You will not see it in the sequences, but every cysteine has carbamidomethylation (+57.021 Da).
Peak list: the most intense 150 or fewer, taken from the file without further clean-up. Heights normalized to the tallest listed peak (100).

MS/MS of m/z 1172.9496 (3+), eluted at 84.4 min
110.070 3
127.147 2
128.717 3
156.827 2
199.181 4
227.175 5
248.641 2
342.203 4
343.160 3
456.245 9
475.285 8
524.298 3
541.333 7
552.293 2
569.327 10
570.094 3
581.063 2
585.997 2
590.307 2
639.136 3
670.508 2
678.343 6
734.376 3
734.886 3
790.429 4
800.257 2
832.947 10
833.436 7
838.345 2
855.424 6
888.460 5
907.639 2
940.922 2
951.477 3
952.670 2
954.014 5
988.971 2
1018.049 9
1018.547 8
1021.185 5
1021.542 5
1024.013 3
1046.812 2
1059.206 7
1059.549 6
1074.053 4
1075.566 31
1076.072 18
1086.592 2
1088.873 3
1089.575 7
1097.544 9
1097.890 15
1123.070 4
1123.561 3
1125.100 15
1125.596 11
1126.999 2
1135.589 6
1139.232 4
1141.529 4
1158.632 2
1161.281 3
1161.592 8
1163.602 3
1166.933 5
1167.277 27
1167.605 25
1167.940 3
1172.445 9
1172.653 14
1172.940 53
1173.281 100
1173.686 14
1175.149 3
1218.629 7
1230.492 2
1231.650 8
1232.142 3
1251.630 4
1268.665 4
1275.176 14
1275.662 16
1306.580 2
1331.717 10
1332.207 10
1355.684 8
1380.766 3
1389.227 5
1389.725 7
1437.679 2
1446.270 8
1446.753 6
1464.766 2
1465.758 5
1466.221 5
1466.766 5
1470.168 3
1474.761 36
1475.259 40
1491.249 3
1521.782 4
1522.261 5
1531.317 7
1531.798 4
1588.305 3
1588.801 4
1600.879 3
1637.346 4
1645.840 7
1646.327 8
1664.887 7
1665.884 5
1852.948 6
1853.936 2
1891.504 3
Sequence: LLDNLGNDLSNVVDKLEPVLHEGLETVDNTLK [0.99]
Calculated mass: 3515.8359 Da
Error: -2.5 ppm
Matched intensity: 53%
Source protein: BPI fold-containing family A member 2 (BPIFA2, Q96DR5)
Protein positions: 21-52
Taxon: Homo sapiens
Neutral mass: 3515.827 Da
Order not fixed by the main ion series: N11-V12, L16-E17, P18-L20, G23-E25, T26-V27, N29-K32
Fragment annotation:
475.285,y(4)
590.307,y(5)
790.429,y(7)
1089.575,y(10)
1218.629,y(11)
1355.684,y(12)
678.343,y(12)^2+
1664.887,y(15)
832.947,y(15)^2+
954.014,y(17)^2+
1018.049,y(18)^2+
1075.566,y(19)^2+
1125.100,y(20)^2+
1231.650,y(22)^2+
1275.176,y(23)^2+
1331.717,y(24)^2+
1389.227,y(25)^2+
1446.270,y(26)^2+
1474.761,y(27)^2+
1531.317,y(28)^2+
1588.305,y(29)^2+
1645.840,y(30)^2+
227.175,b(2)
342.203,b(3)
456.245,b(4)
569.327,b(5)
855.424,b(8)
1268.665,b(12)
1852.948,b(17)
1521.782,b(28)^2+
888.460,y(16)-H2O^2+
1465.758,y(27)-H2O^2+
1637.346,y(30)-NH3^2+
552.293,b(5)-NH3
951.477,b(9)-NH3
1251.630,b(12)-NH3
199.181,a(2)
541.333,a(5)
1166.933,precursor-H2O^3+
1167.277,precursor-NH3^3+
343.160,internal-LDN
110.070,H immonium
1018.547,y(18)^2+ isotope
1076.072,y(19)^2+ isotope
1125.596,y(20)^2+ isotope
1167.605,precursor-NH3^3+ isotope
1167.940,precursor-NH3^3+ 2nd isotope
1232.142,y(22)^2+ isotope
1332.207,y(24)^2+ isotope
1389.725,y(25)^2+ isotope
1475.259,y(27)^2+ isotope
1588.801,y(29)^2+ isotope
1665.884,y(15) isotope

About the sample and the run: The biological source of the sample is Homo sapiens. These are HCD spectra.